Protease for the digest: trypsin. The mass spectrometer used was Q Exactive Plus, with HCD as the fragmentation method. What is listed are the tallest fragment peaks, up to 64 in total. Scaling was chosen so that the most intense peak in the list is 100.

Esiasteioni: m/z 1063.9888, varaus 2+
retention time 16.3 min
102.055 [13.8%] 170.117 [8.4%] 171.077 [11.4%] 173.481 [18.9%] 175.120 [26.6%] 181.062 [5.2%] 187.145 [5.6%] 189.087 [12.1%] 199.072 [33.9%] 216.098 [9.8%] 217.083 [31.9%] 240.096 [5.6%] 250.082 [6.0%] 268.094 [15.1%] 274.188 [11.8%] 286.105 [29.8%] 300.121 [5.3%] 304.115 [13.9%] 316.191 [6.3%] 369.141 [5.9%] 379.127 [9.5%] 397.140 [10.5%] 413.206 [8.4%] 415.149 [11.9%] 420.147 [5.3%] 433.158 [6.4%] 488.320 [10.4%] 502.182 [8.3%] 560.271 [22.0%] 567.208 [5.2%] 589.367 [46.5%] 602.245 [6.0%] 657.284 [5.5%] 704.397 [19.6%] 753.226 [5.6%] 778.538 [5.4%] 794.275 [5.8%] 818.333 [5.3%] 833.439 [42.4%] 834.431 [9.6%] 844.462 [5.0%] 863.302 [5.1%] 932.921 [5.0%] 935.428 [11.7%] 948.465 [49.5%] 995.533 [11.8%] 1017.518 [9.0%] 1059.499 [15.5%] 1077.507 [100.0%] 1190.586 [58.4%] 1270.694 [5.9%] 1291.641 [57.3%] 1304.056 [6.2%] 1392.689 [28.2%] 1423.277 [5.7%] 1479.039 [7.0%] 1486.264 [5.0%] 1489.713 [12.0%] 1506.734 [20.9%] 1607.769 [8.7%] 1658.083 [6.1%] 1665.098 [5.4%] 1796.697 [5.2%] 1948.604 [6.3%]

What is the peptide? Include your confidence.
  ESSESTNTTIEDEDTK[hydroxyisobutyryl]VR, probability 90%

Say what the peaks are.
ion	m/z
y1	175.120
y2	274.188
y3	488.320
y4	589.367
y5	704.397
y6	833.439
y7	948.465
y8	1077.507
y9	1190.586
y10	1291.641
y11	1392.689
y12	1506.734
y13	1607.769
b2	217.083
b3	304.115
b4	433.158
y8-H2O	1059.499
y12-NH3	1489.713
b2-H2O	199.072
b3-H2O	286.105
b4-H2O	415.149
b5-H2O	502.182
a1	102.055
a2	189.087
int. TN	216.098

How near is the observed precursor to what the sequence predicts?
The calculated m/z is 1063.9822, so the error is +6.2 ppm.

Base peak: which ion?
The peak at m/z 1077.507 is y8: the last 8 residues (EDEDTKVR), charge 1+.